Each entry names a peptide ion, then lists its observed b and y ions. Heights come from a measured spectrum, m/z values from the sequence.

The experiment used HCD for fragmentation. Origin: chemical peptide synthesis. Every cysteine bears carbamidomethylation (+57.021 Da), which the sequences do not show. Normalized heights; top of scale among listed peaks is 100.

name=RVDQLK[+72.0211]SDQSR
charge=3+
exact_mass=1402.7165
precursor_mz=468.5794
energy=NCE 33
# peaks
peak 175.119 37 (y1)
peak 262.151 7 (y2)
peak 371.204 35 (b3)
peak 390.210 32 (y3)
peak 396.696 5 (y6^2)
peak 499.262 42 (b4)
peak 505.237 19 (y4)
peak 592.269 100 (y5)
peak 612.346 35 (b5)
peak 792.385 35 (y6)

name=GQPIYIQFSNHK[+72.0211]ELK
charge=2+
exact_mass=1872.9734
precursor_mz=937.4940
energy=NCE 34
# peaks
peak 147.113 25 (y1)
peak 186.087 100 (b2)
peak 260.197 18 (y2)
peak 283.140 46 (b3)
peak 396.224 18 (b4)
peak 559.287 17 (b5)
peak 589.356 30 (y4)
peak 601.812 12 (y9^2)
peak 658.354 6 (y10^2)
peak 672.372 6 (b6)
peak 726.414 42 (y5)
peak 739.886 27 (y11^2)
peak 796.428 7 (y12^2)
peak 840.457 25 (y6)
peak 844.954 37 (y13^2)
peak 927.489 55 (y7)
peak 1074.558 92 (y8)
peak 1202.616 79 (y9)
peak 1315.700 91 (y10)
peak 1478.764 83 (y11)
peak 1591.848 12 (y12)
peak 1688.901 30 (y13)

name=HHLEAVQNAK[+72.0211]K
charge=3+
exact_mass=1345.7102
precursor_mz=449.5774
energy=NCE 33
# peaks
peak 138.066 1 (b2^2)
peak 147.113 12 (y1)
peak 194.608 2 (b3^2)
peak 259.130 23 (b4^2)
peak 275.125 68 (b2)
peak 294.648 29 (b5^2)
peak 330.687 3 (y5^2)
peak 344.182 2 (b6^2)
peak 347.229 40 (y2)
peak 388.209 15 (b3)
peak 418.266 28 (y3)
peak 465.233 4 (b8^2)
peak 517.252 38 (b4)
peak 532.309 43 (y4)
peak 588.289 100 (b5)
peak 660.367 29 (y5)
peak 687.357 25 (b6)
peak 759.436 4 (y6)
peak 830.473 2 (y7)
peak 929.459 6 (b8)

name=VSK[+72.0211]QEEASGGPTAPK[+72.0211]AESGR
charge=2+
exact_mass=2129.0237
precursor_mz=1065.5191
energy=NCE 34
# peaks
peak 175.119 14 (y1)
peak 319.172 18 (y3)
peak 448.215 9 (y4)
peak 519.252 11 (y5)
peak 816.421 100 (y7)
peak 887.458 9 (y8)
peak 1085.559 34 (y10)
peak 1142.580 36 (y11)
peak 1199.601 39 (y12)
peak 1286.634 47 (y13)
peak 1357.671 36 (y14)
peak 1486.713 24 (y15)
peak 1615.756 14 (y16)

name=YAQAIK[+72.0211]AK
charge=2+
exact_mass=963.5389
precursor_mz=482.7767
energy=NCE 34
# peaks
peak 147.113 19 (y1)
peak 218.150 34 (y2)
peak 235.108 41 (b2)
peak 266.179 3 (y4^2)
peak 363.166 15 (b3)
peak 365.727 1 (y6^2)
peak 401.245 2 (y7^2)
peak 418.266 100 (y3)
peak 434.203 5 (b4)
peak 531.350 56 (y4)
peak 602.387 91 (y5)
peak 730.446 53 (y6)
peak 801.483 51 (y7)

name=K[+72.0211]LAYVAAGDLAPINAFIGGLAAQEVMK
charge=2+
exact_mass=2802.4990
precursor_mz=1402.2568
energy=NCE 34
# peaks
peak 147.113 4 (y1)
peak 278.153 9 (y2)
peak 314.207 33 (b2)
peak 377.222 9 (y3)
peak 385.245 100 (b3)
peak 506.264 14 (y4)
peak 548.308 25 (b4)
peak 634.323 11 (y5)
peak 647.376 15 (b5)
peak 705.360 17 (y6)
peak 718.413 10 (b6)
peak 776.397 24 (y7)
peak 789.451 5 (b7)
peak 889.481 5 (y8)
peak 946.503 16 (y9)
peak 961.499 7 (b9)
peak 1003.524 55 (y10)
peak 1116.608 17 (y11)
peak 1145.620 3 (b11)
peak 1263.677 15 (y12)
peak 1263.684 15 (b25^2)
peak 1334.714 7 (y13)
peak 1448.757 12 (y14)
peak 1658.893 52 (y16)
peak 1729.931 14 (y17)
peak 1843.015 4 (y18)